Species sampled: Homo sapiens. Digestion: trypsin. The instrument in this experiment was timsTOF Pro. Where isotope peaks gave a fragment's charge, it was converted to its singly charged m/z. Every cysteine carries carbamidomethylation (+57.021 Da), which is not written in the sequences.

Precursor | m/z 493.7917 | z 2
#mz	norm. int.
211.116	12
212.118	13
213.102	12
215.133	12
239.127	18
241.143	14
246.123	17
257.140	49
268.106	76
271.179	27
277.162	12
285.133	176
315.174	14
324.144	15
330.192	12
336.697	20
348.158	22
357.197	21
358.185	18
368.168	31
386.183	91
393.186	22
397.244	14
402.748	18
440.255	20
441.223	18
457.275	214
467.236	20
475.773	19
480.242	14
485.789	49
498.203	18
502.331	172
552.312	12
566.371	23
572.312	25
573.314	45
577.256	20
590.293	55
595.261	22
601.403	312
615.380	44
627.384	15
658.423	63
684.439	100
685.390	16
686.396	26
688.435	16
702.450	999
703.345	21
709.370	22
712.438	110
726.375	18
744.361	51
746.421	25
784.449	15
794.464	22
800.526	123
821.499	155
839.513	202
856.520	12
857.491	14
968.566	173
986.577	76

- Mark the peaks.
  502.331 y4; 601.403 y5; 702.450 y6; 839.513 y7; 285.133 b2; 386.183 b3; 271.179 y2-NH3; 684.439 y6-H2O; 821.499 y7-H2O; 368.168 b3-H2O; 467.236 b4-H2O; 794.464 b7-H2O; 257.140 a2; 358.185 a3; 986.577 p

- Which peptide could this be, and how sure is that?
  FHTVTLLR
Confidence: secure
Could also be: none found

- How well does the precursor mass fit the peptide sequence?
  Compared with the calculated m/z (493.7927), the error amounts to -2.1 ppm.